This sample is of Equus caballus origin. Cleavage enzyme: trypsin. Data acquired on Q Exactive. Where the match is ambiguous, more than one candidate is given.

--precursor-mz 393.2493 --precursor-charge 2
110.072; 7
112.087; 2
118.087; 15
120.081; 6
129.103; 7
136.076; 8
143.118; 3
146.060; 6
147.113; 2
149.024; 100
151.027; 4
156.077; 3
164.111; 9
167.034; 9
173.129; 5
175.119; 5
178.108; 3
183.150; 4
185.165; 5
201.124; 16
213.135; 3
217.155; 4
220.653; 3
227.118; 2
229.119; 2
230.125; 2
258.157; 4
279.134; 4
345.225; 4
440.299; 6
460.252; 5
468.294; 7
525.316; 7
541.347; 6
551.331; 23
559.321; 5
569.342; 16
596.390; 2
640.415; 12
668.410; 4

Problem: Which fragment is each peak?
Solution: 118.087 (y1), 217.155 (y2), 258.157 (b2), 468.294 (b4), 569.342 (b5), 668.410 (b6), 551.331 (b5-H2O), 440.299 (a4), 541.347 (a5), 640.415 (a6), 112.087 (imm(R-NH3))

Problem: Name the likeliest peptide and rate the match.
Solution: RTPITVV
Conf.: very likely

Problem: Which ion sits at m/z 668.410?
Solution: m/z 668.410 is assigned as b6, that is, the first 6 residues (RTPITV), charge 1+.

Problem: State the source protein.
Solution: Gelsolin (GSN, Q28372), residues 690 to 696; it is shared, with other genes numbering 1.